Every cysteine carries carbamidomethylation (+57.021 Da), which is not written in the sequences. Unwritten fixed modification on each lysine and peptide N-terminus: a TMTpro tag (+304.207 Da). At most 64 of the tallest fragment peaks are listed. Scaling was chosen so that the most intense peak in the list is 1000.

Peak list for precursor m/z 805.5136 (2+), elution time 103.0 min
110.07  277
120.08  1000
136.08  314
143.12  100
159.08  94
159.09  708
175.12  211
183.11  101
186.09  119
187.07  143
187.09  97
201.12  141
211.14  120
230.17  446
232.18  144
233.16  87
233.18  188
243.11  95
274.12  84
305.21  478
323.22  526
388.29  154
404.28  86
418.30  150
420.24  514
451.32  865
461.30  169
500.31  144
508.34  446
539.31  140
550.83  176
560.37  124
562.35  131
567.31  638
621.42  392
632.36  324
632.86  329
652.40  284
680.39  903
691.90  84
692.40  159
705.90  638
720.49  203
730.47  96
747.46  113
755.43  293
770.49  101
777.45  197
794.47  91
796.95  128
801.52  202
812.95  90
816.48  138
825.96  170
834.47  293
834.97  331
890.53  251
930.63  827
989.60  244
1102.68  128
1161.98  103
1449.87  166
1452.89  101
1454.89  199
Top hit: DFLPLVLGK
Conf.: 0.99
Matched intensity: 45% | Cleavages seen: 8 of 8 | Protein match: Eosinophil peroxidase (EPX, P11678) | Residues: 433-441 | Species: Homo sapiens | Observed mass: 1609.013 Da
Ions assigned: 451.32: y1 +K; 508.34: y2 +G; 621.42: y3 +L; 720.49: y4 +V; 930.63: y6 +PL; 420.24: b1 +D; 567.31: b2 +F; 680.39: b3 +L; 777.45: b4 +P; 890.53: b5 +L; 989.60: b6 +V; 1102.68: b7 +L; 539.31: a2; 652.40: a3; 211.14: internal-LP; 120.08: F immonium; 305.21: intact tag

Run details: The sample was prepared from Homo sapiens. Digestion of the proteins employed trypsin. Instrument used: Orbitrap Exploris 480. Fragmentation used: HCD.